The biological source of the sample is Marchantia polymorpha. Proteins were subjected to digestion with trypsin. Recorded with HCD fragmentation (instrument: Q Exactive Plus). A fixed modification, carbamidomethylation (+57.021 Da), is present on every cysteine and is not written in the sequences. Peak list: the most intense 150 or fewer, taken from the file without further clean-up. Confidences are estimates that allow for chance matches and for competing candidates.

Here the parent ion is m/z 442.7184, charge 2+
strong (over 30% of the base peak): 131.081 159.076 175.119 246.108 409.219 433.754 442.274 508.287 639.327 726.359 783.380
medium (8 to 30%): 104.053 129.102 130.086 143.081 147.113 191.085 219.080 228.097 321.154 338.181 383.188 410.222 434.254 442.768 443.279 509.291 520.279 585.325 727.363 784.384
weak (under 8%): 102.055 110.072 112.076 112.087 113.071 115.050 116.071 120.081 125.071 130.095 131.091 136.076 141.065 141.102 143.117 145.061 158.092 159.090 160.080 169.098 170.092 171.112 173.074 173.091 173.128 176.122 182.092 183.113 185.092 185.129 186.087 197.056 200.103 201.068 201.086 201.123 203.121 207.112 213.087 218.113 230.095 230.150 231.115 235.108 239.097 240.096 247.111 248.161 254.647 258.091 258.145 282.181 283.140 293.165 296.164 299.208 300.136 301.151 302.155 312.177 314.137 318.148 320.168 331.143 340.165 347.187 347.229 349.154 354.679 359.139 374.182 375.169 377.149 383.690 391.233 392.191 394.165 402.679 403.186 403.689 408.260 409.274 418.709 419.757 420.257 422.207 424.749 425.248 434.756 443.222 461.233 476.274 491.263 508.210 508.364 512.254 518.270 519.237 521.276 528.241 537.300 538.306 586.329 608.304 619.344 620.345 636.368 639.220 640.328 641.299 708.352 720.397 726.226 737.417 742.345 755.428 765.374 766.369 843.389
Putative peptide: TGSMVAYR
Assignment confidence: 99%
Close rivals: none found
Theoretical neutral mass: 883.4222 Da; Mass error: +0.1 ppm; Matched intensity: 60%; Cleavages seen: 7 of 7; Protein: Altered inheritance of mitochondria protein 24, mitochondrial (Mp_4g15130, A0AAF6BA37); Protein positions: 52-59; Taxon: Marchantia polymorpha; Observed mass: 883.422 Da; Stretches of unproven order: none
Peak annotations: 508.287 [y4] | 409.219 [y3] | 726.359 [y6] | 159.076 [b2] | 639.327 [y5] | 783.380 [y7] | 131.081 [a2] | 246.108 [b3] | 175.119 [y1] | 228.097 [b3-H2O] | 509.291 [y4 iso1] | 338.181 [y2] | 104.053 [immonium M] | 727.363 [y6 iso1] | 383.188 [y7-H2O(2+)] | 321.154 [y2-NH3] | 191.085 [SM-CO internal] | 784.384 [y7 iso1] | 219.080 [SM internal] | 410.222 [y3 iso1] | 392.191 [y7(2+)] | 136.076 [immonium Y] | 640.328 [y5 iso1] | 359.139 [b4-H2O] | 158.092 [y1-NH3] | 203.121 [MV-CO internal] | 354.679 [y6-H2O(2+)] | 765.374 [y7-H2O] | 218.113 [a3] | 207.112 [AY-CO internal] | 318.148 [SMV internal] | 491.263 [y4-NH3] | 143.117 [VA-CO internal] | 171.112 [VA internal] | 145.061 [GS internal] | 201.068 [SM-H2O internal] | 708.352 [y6-H2O] | 377.149 [b4] | 235.108 [AY internal] | 231.115 [MV internal] | 320.168 [y5(2+)] | 349.154 [a4] | 247.111 [b3 iso1] | 254.647 [y4(2+)] | 300.136 [SMV-H2O internal] | 383.690 [y7-H2O(2+) iso1] | 112.087 [immonium R-NH3] | 141.065 [b2-H2O] | 302.155 [MVA internal] | 176.122 [y1 iso1] | 160.080 [b2 iso1] | 375.169 [GSMV internal]
Probable co-eluting peptide: ISAPDTTEAEHR [z=3] - 201.123 [b2] | 312.177 [y2] | 512.254 [y4] | 641.299 [y5] | 742.345 [y6] | 843.389 [y7]